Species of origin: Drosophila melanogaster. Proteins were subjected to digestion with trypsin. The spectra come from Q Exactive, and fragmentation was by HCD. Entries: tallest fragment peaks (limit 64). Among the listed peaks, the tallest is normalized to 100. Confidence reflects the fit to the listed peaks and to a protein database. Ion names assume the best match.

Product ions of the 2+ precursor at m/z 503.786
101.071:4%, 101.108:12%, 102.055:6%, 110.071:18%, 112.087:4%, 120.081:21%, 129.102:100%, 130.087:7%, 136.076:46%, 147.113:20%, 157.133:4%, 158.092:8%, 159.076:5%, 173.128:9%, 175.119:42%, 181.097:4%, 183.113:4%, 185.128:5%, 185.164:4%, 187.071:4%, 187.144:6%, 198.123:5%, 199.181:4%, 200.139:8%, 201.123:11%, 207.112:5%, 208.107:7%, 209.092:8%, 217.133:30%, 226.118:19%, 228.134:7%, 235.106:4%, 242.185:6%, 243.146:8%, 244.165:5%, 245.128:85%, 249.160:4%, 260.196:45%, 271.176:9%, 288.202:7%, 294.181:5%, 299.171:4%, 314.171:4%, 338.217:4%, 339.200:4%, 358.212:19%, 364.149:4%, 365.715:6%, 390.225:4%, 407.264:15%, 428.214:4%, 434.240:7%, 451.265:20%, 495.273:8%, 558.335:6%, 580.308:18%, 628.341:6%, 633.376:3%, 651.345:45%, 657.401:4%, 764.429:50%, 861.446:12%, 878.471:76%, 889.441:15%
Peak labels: y1 175.119 | y2 288.202 | y3 451.265 | y4 580.308 | y5 651.345 | y6 764.429 | y7 878.471 | b2 243.146 | y1-NH3 158.092 | y2-NH3 271.176 | y3-NH3 434.240 | y7-NH3 861.446 | b2-NH3 226.118 | b3-H2O 338.217 | b3-NH3 339.200 | a1 101.108 | parent-NH3++ 495.273 | int LA-CO 157.133 | int LA 185.128 | int NL-CO 200.139 | int NL 228.134 | int NLA 299.171 | int LAE 314.171 | int AEY 364.149 | int NLAE 428.214 | imm E 102.055 | imm R-NH3 112.087 | imm Y 136.076
What it could be:
  KNLAEYLR [99%]
Elemental formula: C45H75N13O13; Theoretical neutral mass: 1005.5607 Da; Backbone bonds with an ion: 7 of 7; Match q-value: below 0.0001; From protein: Proteasome subunit beta (Prosbeta4, Q9VJJ0); Residues the ladder does not order: none